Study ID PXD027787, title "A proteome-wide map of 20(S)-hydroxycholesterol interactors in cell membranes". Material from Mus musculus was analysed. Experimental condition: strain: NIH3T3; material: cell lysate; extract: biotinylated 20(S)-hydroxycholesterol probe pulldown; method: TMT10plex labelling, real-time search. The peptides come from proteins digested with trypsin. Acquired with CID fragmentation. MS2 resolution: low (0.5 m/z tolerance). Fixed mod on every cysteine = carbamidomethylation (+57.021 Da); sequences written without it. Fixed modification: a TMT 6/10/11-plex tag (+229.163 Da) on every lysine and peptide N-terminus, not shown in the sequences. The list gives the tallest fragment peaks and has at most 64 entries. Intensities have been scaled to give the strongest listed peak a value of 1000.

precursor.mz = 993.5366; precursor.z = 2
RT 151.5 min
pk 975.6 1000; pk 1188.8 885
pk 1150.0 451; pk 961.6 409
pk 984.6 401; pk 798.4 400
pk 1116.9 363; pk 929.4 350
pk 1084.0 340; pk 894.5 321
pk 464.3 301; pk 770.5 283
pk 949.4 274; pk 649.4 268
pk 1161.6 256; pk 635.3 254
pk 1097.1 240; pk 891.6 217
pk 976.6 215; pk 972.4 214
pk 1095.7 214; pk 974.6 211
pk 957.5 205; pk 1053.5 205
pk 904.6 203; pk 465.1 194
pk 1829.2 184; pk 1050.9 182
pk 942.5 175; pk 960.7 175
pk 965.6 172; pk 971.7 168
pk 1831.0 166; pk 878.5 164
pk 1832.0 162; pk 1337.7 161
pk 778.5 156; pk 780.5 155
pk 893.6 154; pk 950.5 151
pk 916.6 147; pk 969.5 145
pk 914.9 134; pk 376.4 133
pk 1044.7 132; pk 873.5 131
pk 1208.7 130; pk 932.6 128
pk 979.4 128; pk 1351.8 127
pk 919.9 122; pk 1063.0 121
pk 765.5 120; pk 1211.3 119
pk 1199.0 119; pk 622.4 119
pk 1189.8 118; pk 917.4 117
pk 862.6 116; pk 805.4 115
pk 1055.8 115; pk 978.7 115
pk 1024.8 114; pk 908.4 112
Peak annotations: 376.4 is y1 +K | 649.4 is y3 +CL | 778.5 is y4 +Q[Deamidated] | 891.6 is y5 +L | 1188.8 is y8 +PSL | 1351.8 is y9 +Y | 635.3 is b5 | 798.4 is b6 +Y | 1095.7 is b9 +PSL | 1208.7 is b10 +L | 1337.7 is b11 +Q[Deamidated] | 873.5 is y5-H2O | 780.5 is b6-H2O | 770.5 is a6 | 984.6 is precursor-H2O++ | 1189.8 is y8 iso1
Proposed peptide: SSGSSYPSLLQ[Deamidated]CLK
ID confidence: favoured, 65%
Neutral mass: 1985.059 Da